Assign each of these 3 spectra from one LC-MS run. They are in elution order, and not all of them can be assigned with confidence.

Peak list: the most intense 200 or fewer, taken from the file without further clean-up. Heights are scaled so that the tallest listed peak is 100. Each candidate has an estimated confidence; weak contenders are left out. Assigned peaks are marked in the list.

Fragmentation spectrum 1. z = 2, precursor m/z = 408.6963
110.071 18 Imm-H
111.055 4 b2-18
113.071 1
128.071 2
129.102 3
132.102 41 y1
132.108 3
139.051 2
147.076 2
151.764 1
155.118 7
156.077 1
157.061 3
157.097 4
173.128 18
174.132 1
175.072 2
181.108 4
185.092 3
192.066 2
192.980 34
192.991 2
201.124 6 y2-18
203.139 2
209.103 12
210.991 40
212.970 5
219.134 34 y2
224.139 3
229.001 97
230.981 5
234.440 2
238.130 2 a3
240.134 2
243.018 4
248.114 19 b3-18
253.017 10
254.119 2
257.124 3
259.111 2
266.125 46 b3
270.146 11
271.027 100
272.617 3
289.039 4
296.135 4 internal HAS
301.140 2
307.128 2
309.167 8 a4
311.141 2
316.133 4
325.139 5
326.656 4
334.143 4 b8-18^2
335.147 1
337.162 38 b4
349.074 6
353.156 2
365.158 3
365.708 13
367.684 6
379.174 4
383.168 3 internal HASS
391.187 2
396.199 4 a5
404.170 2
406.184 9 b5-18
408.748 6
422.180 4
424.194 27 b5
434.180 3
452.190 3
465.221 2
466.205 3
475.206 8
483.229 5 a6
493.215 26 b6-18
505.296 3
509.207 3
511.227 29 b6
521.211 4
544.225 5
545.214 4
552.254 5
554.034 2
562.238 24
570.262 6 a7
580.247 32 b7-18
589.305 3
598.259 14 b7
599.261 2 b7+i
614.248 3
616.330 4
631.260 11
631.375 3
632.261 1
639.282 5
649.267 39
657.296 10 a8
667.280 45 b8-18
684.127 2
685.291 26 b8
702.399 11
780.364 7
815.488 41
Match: GAHASSSSL (very likely)

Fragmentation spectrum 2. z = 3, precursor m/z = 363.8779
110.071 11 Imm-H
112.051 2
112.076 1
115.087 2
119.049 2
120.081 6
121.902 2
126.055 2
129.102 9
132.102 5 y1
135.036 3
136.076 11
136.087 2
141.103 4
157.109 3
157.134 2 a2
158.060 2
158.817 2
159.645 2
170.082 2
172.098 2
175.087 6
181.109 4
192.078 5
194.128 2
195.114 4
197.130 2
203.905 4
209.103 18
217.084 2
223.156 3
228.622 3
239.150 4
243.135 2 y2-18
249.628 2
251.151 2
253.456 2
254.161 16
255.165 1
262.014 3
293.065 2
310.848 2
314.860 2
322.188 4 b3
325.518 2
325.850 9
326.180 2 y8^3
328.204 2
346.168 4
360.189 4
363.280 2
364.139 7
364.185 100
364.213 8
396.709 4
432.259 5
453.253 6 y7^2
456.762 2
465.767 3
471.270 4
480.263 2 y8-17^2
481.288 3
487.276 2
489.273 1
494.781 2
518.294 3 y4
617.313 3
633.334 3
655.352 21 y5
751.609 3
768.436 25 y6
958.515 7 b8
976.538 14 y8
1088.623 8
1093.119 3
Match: IAHLHRTEL (near certain)

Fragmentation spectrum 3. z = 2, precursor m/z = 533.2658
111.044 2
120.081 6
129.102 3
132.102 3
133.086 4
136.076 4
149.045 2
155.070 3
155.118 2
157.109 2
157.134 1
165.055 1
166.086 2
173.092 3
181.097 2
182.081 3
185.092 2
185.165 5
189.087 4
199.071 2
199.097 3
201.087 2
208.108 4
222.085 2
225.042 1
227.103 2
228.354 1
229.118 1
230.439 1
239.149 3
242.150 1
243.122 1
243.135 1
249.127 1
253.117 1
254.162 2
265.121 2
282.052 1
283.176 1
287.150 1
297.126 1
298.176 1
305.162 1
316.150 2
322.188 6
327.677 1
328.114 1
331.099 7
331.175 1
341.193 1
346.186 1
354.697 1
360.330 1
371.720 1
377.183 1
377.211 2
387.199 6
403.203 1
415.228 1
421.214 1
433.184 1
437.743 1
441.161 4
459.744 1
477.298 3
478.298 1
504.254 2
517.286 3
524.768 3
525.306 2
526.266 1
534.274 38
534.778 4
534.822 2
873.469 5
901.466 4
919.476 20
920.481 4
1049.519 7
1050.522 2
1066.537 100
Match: no peptide assigned

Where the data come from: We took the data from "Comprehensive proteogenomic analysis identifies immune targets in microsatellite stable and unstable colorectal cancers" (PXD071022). Organism of origin: Homo sapiens. Frozen tumour tissue was homogenised and lysed in CHAPS. MHC I complexes were immunoprecipitated with W6/32, eluted with acid and peptides desalted on C18 stage tips. Runs used a nanoLC Aurora 25 cm C18 column with a 106 min gradient on an Orbitrap Ascend in DDA mode. The sample: material: primary tumor tissue (colon); clinical group: colorectal adenocarcinoma; extract: HLA class I peptides (W6/32 immunoprecipitation). These peptides were analyzed without prior protease digestion. Run on Orbitrap Ascend.